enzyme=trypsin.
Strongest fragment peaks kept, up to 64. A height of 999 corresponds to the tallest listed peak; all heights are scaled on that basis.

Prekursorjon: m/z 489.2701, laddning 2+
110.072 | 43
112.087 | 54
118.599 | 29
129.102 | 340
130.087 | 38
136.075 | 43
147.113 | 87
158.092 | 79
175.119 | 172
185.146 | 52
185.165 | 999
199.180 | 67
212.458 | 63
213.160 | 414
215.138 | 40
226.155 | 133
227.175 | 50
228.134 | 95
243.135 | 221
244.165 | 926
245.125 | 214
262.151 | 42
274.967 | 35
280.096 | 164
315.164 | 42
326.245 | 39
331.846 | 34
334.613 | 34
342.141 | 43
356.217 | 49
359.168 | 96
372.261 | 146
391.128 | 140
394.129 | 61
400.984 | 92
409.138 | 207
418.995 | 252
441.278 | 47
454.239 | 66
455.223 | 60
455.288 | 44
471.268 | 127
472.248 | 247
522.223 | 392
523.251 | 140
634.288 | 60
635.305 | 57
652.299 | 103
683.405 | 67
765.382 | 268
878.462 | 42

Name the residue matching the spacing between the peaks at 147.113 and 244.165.
The distance between the peaks is 97.052, which fits the residue mass of proline (P), 97.053.

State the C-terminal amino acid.
Lysine (K).

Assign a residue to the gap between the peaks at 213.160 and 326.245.
Peak-to-peak difference 113.085; matches leucine or isoleucine (L/I), residue mass 113.084.

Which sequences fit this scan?
1. VIIEC[+47.9847]KPK (prob. 90%)

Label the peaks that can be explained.
185.165: a2; 244.165: y2; 213.160: b2; 522.223: int IEC[+47.9847]K; 129.102: y1-H2O; 765.382: y6; 243.135: int IE; 409.138: int EC[+47.9847]K; 280.096: int C[+47.9847]K; 372.261: y3; 391.128: int EC[+47.9847]K-H2O; 523.251: y4; 226.155: y2-H2O; 652.299: y5; 147.113: y1; 199.180: int II-CO; 394.129: int IEC[+47.9847]; 634.288: y5-H2O; 227.175: int II; 356.217: int IIE; 455.288: b4; 878.462: y7; 215.138: int IE-CO; 326.245: b3; 130.087: y1-NH3

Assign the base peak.
At m/z 185.165 the ion is a2, which denotes the first 2 residues (VI), charge 1+, minus CO.